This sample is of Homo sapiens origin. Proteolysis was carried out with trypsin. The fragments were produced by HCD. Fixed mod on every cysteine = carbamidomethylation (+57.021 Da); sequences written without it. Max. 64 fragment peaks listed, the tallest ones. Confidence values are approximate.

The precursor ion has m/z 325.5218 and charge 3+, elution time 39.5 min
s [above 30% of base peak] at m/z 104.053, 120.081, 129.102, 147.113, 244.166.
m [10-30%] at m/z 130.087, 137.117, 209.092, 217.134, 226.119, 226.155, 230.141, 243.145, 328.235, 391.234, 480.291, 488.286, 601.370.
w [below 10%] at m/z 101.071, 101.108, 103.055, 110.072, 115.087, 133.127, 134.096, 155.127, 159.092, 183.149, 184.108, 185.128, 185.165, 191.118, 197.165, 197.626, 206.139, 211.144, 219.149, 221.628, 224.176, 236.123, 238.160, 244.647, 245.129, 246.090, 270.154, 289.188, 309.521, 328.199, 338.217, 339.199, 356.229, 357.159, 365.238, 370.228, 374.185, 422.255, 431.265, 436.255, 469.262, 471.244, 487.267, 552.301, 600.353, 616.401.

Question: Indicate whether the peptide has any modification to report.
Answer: No.

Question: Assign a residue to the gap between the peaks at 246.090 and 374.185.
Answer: The two peaks differ by 128.095; this matches lysine (K), residue mass 128.095.

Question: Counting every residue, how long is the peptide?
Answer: Peptide length = 8 residues.

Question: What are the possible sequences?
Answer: MNKLPFPK (prob. 99%)

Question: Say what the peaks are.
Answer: 147.113: y1, 244.166: y2, 391.234: y3, 488.286: y4, 244.647: y4++, 601.370: y5, 365.238: y6++, 422.255: y7++, 246.090: b2, 374.185: b3, 487.267: b4, 129.102: y1-H2O, 130.087: y1-NH3, 226.155: y2-H2O, 357.159: b3-NH3, 469.262: b4-H2O, 183.149: internal LP-CO, 211.144: internal LP, 217.134: internal PF-CO, 243.145: internal NK, 245.129: internal PF, 356.229: internal NKL, 101.108: immonium K, 104.053: immonium M, 120.081: immonium F

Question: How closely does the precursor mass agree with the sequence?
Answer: Calculated m/z: 325.5212; error: +1.7 ppm.

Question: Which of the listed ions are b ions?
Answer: b2, b3 and b4.

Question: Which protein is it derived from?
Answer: Cytosolic phospholipase A2 (PLA2G4A, P47712), residues 599 to 606.